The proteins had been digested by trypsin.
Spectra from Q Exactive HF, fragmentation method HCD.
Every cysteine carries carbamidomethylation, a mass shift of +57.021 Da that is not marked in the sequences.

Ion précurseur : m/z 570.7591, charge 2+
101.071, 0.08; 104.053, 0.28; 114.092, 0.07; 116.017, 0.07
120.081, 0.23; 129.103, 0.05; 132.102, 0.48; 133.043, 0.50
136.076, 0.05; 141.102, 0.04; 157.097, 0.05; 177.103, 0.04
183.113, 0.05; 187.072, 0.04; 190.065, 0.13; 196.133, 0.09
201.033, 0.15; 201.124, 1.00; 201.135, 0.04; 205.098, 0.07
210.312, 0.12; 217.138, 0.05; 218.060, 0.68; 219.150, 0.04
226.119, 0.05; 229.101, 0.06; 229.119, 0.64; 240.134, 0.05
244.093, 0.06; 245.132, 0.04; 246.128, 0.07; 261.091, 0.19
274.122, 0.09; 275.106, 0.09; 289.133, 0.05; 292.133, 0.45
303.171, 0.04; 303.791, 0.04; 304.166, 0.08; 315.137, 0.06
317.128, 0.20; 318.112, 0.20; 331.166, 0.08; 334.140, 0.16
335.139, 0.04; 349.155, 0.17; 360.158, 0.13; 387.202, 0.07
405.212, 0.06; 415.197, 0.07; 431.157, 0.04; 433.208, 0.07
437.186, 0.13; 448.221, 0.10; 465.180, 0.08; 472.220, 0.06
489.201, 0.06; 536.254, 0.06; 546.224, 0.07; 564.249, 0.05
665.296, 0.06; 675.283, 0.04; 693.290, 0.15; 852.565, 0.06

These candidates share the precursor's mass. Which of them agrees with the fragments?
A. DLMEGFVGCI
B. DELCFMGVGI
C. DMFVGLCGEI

Option: A; peptide: DLMEGFVGCI. Matched ions (b and y): 9 for A, 1 for B and 1 for C.

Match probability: 0.99
Identified fragments: a2 201.124 | GC internal 218.060 | b2 229.119 | imm(C(cam)) 133.043 | y1 132.102 | y2 292.133 | imm(M) 104.053 | imm(F) 120.081 | VGC internal 317.128 | MEG internal 318.112 | ME internal 261.091 | y3 349.155 | EGF internal 334.140 | b6 693.290 | GC-CO internal 190.065 | b3 360.158 | y4 448.221 | y2-H2O 274.122 | MEGF internal 465.180 | GFV internal 304.166 | b5 546.224 | EGFV internal 433.208 | GF internal 205.098 | y1-H2O 114.092 | b4 489.201 | a6 665.296 | VG-CO internal 129.103 | LM-CO internal 217.138 | VG internal 157.097 | GF-CO internal 177.103 | LM internal 245.132 | EG internal 187.072 | b6-H2O 675.283